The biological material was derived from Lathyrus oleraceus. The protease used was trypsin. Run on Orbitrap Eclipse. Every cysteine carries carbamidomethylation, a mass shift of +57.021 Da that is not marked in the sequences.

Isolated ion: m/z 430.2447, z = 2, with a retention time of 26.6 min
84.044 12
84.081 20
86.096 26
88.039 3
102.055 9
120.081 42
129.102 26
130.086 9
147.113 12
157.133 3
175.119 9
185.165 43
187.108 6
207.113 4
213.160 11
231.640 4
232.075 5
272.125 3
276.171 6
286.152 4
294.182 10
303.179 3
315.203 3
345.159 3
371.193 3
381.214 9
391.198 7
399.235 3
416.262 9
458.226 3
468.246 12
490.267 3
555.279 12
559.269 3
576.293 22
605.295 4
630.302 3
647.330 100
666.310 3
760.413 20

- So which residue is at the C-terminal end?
  Arginine (R).

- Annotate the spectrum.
  y1 (175.119); y2 (303.179); y3 (416.262); y4 (576.293); y5 (647.330); y6 (760.413); b2 (213.160); y2-NH3 (286.152); y3-NH3 (399.235); y4-NH3 (559.269); y5-NH3 (630.302); a2 (185.165); int. AC (232.075); int. LAC (345.159); imm. Q-NH3 (84.044); imm. L/I (86.096)

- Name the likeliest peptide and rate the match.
  1. VLACLQR	near certain
Likely also present: FKDVDESSSFK/3 at m/z 430.21, with y1 (147.113); b2 (276.171); y2 (294.182); y3 (381.214); b3 (391.198); y4 (468.246); b4 (490.267); y5 (555.279); b5 (605.295)